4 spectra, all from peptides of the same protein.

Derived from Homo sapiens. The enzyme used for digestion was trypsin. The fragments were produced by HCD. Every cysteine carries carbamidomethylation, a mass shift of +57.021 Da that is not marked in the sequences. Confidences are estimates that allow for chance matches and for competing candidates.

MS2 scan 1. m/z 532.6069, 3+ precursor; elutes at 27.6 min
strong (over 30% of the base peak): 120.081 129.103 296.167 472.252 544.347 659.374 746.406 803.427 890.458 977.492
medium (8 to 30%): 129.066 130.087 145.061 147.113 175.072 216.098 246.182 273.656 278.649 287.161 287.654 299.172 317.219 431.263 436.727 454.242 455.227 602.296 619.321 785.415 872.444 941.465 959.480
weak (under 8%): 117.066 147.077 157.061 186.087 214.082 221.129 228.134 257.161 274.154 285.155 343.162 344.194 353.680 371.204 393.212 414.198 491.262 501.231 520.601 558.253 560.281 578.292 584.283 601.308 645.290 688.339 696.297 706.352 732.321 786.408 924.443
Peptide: GAKNTFSSGSDLNAVK
Chance of being right: 99%
Assignments:
y1 147.113
y2 246.182
y3 317.219
y4 431.263
y5 544.347
y6 659.374
y7 746.406
y8 803.427
y9 890.458
y10 977.492
b2 129.066
b3 257.161
b4 371.204
b5 472.252
b6 619.321
b7 706.352
b7 2+ 353.680
y1-H2O 129.103
y1-NH3 130.087
y8-H2O 785.415
y8-NH3 786.408
y8-H2O 2+ 393.212
y9-H2O 872.444
y9-H2O 2+ 436.727
y10-H2O 959.480
b5-H2O 454.242
b5-NH3 455.227
b6-H2O 601.308
b6-NH3 602.296
b7-H2O 688.339
internal SG-CO 117.066
internal SG 145.061
internal SS-CO 147.077
internal SS-H2O 157.061
internal SS 175.072
internal NA 186.087
internal NT 216.098
internal LN 228.134
internal NAV 285.155
internal LNA 299.172
internal DLN 343.162
internal KNT 344.194
internal DLNA 414.198
internal KNTF 491.262
Imm-F 120.081

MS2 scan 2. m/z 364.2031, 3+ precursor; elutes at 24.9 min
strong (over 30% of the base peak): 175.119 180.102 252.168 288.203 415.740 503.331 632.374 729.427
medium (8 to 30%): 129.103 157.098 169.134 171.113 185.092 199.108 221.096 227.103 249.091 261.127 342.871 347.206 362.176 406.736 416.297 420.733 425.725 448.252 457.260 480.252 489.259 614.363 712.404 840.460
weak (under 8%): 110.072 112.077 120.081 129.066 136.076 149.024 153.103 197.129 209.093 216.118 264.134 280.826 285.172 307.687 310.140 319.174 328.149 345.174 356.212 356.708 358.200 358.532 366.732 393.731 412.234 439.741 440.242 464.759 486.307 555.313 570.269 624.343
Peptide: LM[Oxidation]TPESKIR
Chance of being right: 99%
Assignments:
y1 175.119
y2 288.203
y3 416.297
y4 503.331
y4 2+ 252.168
y5 632.374
y6 729.427
y7 2+ 415.740
y8 2+ 489.259
b2 261.127
b3 362.176
y4-NH3 486.307
y5-H2O 614.363
y5-H2O 2+ 307.687
y6-NH3 712.404
y6-H2O 2+ 356.212
y6-NH3 2+ 356.708
y7-H2O 2+ 406.736
y8-CH4SO 2+ 457.260
y8-H2O 2+ 480.252
b2-CH4SO 197.129
p-CH4SO 3+ 342.871
p-H2O 3+ 358.200
internal TP-CO 171.113
internal TP 199.108
internal PE-H2O 209.093
internal M[Oxidation]T-CO 221.096
internal PE 227.103
internal M[Oxidation]T 249.091
internal TPE-H2O 310.140
internal TPE 328.149
internal PESKI 555.313
p-H2O 3+ isotope 358.532

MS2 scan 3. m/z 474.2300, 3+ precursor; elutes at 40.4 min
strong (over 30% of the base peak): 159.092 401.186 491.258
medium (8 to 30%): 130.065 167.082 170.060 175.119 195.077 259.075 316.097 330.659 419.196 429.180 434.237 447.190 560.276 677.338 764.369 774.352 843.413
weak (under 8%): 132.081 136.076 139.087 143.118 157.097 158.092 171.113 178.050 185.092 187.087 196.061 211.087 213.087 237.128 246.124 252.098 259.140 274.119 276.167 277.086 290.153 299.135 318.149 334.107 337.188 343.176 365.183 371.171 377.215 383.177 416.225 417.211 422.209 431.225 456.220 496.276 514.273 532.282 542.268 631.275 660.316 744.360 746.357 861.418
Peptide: EM[Oxidation]GIIPSWGGTTR
Chance of being right: 90%
Assignments:
y1 175.119
y2 276.167
y3 377.215
y4 434.237
y5 491.258
y6 677.338
y7 764.369
y8 861.418
b2 277.086
b3 334.107
b4 447.190
b5 560.276
b7 744.360
y1-NH3 158.092
y2-NH3 259.140
y4-H2O 416.225
y4-NH3 417.211
y5-H2O 2+ 237.128
y6-NH3 660.316
y6-NH3 2+ 330.659
y7-H2O 746.357
y8-H2O 843.413
y8-H2O 2+ 422.209
b2-CH4SO 213.087
b2-H2O 259.075
b3-H2O 316.097
b4-H2O 429.180
b5-CH4SO 496.276
b5-H2O 542.268
a4 419.196
a5 532.282
internal GI-CO 143.118
internal PS-CO 157.097
internal PS-H2O 167.082
internal GI 171.113
internal PS 185.092
internal SW-CO 246.124
internal SW 274.119
internal M[Oxidation]GI 318.149
internal PSW 371.171
Imm-W 159.092

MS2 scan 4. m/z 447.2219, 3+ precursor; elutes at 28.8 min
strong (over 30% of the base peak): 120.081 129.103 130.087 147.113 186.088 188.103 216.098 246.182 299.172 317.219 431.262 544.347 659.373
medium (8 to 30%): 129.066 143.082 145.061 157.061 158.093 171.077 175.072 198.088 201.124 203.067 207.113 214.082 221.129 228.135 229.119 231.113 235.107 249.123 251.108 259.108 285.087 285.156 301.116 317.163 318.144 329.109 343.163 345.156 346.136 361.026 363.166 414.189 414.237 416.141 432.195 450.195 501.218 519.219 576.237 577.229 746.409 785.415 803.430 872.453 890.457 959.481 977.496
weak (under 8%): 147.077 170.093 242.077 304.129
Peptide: NTFSSGSDLNAVK
Chance of being right: 99%
Assignments:
y1 147.113
y2 246.182
y3 317.219
y4 431.262
y5 544.347
y6 659.373
y7 746.409
y8 803.430
y9 890.457
y10 977.496
b2 216.098
b3 363.166
b4 450.195
y1-H2O 129.103
y1-NH3 130.087
y4-NH3 414.237
y8-H2O 785.415
y9-H2O 872.453
y10-H2O 959.481
b2-H2O 198.088
b3-H2O 345.156
b5-H2O 519.219
b6-H2O 576.237
b6-NH3 577.229
a2 188.103
internal SG 145.061
internal SS-CO 147.077
internal SS-H2O 157.061
internal NA-CO 158.093
internal SS 175.072
internal NA 186.088
internal DL-CO 201.124
internal SD 203.067
internal FS-CO 207.113
internal TF-CO 221.129
internal LN 228.135
internal DL 229.119
internal TF-H2O 231.113
internal FS 235.107
internal TF 249.123
internal NAV 285.156
internal LNA 299.172
internal DLN 343.163
Imm-F 120.081

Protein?
Ethylmalonyl-CoA decarboxylase (ECHDC1, Q9NTX5).

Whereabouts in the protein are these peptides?
GAKNTFSSGSDLNAVK (106-121), NTFSSGSDLNAVK (109-121), LMTPESKIR (173-181), EMGIIPSWGGTTR (186-198).

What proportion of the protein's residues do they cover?
A total of 38 of 307 residues (12%).